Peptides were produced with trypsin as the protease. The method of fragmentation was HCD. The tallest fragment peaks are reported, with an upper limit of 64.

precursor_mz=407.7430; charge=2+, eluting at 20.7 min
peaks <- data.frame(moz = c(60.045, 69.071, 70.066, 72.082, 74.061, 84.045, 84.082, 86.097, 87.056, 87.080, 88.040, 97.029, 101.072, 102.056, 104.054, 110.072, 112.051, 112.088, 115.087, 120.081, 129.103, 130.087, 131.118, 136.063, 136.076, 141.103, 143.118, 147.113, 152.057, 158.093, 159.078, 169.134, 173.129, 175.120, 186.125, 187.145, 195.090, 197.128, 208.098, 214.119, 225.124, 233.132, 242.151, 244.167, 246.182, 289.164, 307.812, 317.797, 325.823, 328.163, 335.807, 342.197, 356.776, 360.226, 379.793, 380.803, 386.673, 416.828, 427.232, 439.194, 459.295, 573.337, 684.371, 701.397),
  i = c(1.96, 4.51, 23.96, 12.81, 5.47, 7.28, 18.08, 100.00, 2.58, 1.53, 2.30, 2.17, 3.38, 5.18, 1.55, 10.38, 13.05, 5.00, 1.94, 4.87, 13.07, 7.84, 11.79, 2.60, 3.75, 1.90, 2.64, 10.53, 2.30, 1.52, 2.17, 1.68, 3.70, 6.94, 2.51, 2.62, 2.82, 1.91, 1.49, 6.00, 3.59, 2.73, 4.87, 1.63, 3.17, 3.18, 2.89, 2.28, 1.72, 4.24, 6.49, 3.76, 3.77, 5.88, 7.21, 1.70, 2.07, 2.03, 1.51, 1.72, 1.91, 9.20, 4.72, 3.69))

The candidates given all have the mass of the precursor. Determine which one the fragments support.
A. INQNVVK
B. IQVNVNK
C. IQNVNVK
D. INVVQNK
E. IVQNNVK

(C)
How many b and y ions does each candidate match? 4 for A, 5 for B, 7 for C, 2 for D and 4 for E.

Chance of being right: 99%
Peak annotations: 72.082 immonium V, 84.045 immonium Q-NH3, 84.082 immonium K-NH3, 86.097 immonium L/I, 87.056 immonium N, 101.072 immonium Q, 129.103 y1-H2O, 130.087 y1-NH3, 147.113 y1, 186.125 int(NV-CO), 214.119 int(NV), 225.124 b2-NH3, 242.151 b2, 246.182 y2, 328.163 int(NVN), 360.226 y3, 427.232 int(NVNV), 459.295 y4, 573.337 y5, 684.371 y6-NH3, 701.397 y6